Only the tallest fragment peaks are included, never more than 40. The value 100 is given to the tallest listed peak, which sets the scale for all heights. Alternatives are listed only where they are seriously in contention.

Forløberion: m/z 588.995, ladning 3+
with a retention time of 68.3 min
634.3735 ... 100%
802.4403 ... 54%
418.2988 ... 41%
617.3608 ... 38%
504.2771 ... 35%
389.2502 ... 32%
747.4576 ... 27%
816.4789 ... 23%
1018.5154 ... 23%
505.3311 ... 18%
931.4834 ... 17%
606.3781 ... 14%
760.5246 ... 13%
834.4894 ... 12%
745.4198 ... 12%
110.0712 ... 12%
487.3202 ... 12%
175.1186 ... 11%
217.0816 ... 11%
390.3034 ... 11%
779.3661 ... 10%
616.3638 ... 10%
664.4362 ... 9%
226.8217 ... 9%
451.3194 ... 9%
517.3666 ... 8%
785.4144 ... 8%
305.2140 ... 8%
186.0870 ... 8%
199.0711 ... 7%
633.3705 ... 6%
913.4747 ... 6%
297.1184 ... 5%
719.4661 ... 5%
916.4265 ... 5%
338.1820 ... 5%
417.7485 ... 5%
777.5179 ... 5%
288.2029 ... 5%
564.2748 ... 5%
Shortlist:
#1 (+304.21)-ISELSEGQIDTLR [99%]
Modified residues: a TMTpro tag on the N-terminus; Monoisotopic mass: 1763.9590 Da; Matched intensity: 84%; Bond coverage: 12 of 12; Residues whose order the peaks leave open: none
Ions assigned:
634.3735: b3
802.4403: y7
418.2988: b1
617.3608: y5
504.2771: y4
389.2502: y3
747.4576: b4
816.4789: b5-H2O
1018.5154: y9
505.3311: b2
931.4834: y8
606.3781: a3
834.4894: b5
745.4198: y6
487.3202: b2-H2O
175.1186: y1
217.0816: SE internal
390.3034: a1
616.3638: b3-H2O
785.4144: y7-NH3
305.2140: intact tag
186.0870: GQ internal
199.0711: SE-H2O internal
913.4747: y8-H2O
719.4661: a4
288.2029: y2

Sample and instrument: The proteins were cleaved with trypsin. Instrument of acquisition: Orbitrap Fusion Lumos.